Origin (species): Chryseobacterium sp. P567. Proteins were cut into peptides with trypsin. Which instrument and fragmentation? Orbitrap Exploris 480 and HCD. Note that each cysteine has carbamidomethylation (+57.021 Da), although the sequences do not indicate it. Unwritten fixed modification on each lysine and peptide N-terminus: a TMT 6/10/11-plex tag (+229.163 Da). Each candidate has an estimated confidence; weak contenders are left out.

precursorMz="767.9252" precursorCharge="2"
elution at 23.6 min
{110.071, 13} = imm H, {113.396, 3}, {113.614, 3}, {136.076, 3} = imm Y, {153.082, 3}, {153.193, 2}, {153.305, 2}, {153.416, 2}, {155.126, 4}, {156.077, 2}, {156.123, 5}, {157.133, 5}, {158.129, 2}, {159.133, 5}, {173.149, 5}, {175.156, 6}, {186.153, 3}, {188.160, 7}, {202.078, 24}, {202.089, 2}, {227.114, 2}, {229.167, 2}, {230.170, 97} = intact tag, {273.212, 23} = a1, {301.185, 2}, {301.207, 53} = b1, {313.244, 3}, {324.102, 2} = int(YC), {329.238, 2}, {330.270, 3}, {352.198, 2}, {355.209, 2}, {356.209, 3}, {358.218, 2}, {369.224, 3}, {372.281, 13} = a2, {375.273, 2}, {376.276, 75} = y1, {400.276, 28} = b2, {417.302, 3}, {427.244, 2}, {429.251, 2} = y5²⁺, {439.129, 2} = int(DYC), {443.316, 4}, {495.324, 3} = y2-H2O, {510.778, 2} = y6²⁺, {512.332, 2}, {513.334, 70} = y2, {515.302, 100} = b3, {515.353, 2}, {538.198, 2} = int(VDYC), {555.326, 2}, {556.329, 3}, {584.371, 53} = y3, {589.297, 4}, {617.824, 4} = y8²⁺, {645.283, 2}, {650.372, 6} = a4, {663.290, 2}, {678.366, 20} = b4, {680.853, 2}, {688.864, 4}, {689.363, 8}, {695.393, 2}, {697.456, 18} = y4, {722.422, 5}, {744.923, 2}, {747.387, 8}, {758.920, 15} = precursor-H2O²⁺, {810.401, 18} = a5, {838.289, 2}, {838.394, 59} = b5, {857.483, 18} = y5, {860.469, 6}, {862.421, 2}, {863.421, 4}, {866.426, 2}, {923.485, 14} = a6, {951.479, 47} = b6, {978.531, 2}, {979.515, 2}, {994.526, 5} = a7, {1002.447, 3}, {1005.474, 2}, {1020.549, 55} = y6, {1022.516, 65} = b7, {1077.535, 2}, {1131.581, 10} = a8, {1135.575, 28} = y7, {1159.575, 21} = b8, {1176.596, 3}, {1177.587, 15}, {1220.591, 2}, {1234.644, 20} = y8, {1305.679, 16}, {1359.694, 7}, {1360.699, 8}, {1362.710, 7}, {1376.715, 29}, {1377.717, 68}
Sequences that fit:
1. AVDYCIAHK, probability 99%
Formula: C63[13C]8H113N15[15N]2O18S | Theoretical neutral mass: 1533.8379 Da | Cleavages seen: 8 of 8 | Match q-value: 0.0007 | Residues the ladder does not order: none